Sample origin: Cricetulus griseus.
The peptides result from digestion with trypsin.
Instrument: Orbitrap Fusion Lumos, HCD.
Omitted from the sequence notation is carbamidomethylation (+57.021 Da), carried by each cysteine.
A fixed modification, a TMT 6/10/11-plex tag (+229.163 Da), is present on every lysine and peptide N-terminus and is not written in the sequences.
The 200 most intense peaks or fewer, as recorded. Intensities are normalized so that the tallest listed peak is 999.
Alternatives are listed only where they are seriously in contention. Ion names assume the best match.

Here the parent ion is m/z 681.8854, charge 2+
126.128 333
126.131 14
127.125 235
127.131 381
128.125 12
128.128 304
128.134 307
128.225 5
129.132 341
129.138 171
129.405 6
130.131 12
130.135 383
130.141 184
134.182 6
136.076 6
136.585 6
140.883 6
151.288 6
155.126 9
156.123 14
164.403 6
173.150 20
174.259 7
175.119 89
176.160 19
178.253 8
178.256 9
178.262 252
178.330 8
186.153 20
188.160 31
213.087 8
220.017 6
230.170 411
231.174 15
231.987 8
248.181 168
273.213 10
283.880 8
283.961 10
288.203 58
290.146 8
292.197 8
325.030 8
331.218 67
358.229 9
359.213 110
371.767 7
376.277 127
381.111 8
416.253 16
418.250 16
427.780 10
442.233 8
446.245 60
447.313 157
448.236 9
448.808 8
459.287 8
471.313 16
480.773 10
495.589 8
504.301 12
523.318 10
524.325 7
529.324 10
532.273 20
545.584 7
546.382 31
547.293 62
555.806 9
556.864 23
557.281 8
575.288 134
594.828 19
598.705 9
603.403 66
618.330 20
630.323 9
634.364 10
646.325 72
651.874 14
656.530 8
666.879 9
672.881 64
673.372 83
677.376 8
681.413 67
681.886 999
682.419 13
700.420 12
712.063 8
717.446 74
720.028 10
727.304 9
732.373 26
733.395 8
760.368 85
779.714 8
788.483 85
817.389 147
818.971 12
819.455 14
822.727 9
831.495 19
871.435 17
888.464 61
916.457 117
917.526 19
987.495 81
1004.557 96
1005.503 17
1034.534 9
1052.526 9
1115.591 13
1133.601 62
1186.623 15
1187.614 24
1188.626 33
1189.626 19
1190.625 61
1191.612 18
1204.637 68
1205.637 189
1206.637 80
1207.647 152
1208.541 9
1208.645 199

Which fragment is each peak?
376.28 [y1 +K] | 447.31 [y2 +A] | 546.38 [y3 +V] | 603.40 [y4 +G] | 717.45 [y5 +N] | 788.48 [y6 +A] | 917.53 [y7 +E] | 1004.56 [y8 +S] | 359.21 [b1 +E] | 446.25 [b2 +S] | 575.29 [b3 +E] | 646.33 [b4 +A] | 760.37 [b5 +N] | 817.39 [b6 +G] | 916.46 [b7 +V] | 987.50 [b8 +A] | 700.42 [y5-NH3] | 557.28 [b3-H2O] | 331.22 [a1] | 418.25 [a2] | 547.29 [a3] | 618.33 [a4] | 732.37 [a5] | 888.46 [a7] | 672.88 [precursor-H2O++] | 673.37 [precursor-NH3++] | 681.89 [precursor++] | 230.17 [intact tag] | 126.13 [reporter ion] | 126.13 [reporter ion] | 127.13 [reporter ion] | 127.13 [reporter ion] | 128.13 [reporter ion] | 128.13 [reporter ion] | 128.13 [reporter ion] | 129.13 [reporter ion] | 129.14 [reporter ion] | 130.13 [reporter ion] | 130.14 [reporter ion] | 130.14 [reporter ion] | 231.17 [intact tag M+1]

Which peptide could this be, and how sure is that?
ESEANGVAK
P(correct): 0.99
Lower-ranked matches: -